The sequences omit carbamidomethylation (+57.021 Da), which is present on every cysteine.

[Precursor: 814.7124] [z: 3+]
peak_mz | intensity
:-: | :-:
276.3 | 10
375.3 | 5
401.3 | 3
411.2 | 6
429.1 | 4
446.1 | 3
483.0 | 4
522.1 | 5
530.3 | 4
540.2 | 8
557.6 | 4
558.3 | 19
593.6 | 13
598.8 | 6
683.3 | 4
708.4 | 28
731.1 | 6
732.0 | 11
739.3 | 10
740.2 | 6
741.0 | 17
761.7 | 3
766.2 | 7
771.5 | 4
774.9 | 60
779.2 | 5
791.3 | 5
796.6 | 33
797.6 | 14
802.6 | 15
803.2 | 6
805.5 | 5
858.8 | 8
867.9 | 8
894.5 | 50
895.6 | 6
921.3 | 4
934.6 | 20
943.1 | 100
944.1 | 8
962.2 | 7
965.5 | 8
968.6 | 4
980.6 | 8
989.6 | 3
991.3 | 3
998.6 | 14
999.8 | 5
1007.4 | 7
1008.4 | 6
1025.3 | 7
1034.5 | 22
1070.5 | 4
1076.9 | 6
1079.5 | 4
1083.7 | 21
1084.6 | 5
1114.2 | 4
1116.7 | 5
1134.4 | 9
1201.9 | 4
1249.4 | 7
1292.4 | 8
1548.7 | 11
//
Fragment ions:
276.3,y(2)
375.3,y(3)
708.4,y(6)
894.5,y(7)
965.5,y(8)
1079.5,y(9)
683.3,y(12)++
741.0,y(13)++
943.1,y(16)++
1007.4,y(17)++
558.3,b(5)
739.3,b(13)++
1548.7,b(14)
774.9,b(14)++
867.9,b(15)++
1034.5,b(18)++
1083.7,b(19)++
1134.4,b(20)++
732.0,y(13)-H2O++
805.5,y(14)-H2O++
998.6,y(17)-H2O++
411.2,b(4)-H2O
401.3,a(4)
540.2,y(9)++ or b(5)-H2O
895.6,y(7) isotope
Match: LTTIEPCFDTANNAWDFAVTR [very strong]
Modified residues: only the fixed ones | Elemental formula: C108H160N28O35S | Precursor error: -6.9 ppm | Bonds covered: 11 of 20 | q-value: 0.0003 | Organism: Oryza sativa | Residues the ladder does not order: L1-I4, P6-F8, T10-N12, D16-A18

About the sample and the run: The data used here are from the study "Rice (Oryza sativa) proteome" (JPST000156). This sample is of Oryza sativa origin. Sample conditions: material: undifferentiated cultured cells; extract: tryptic digest; fraction: IEF fraction 1. Digestion of the proteins employed trypsin. Instrument | LTQ Orbitrap. Low-resolution MS/MS; allow 0.5 m/z on fragment masses.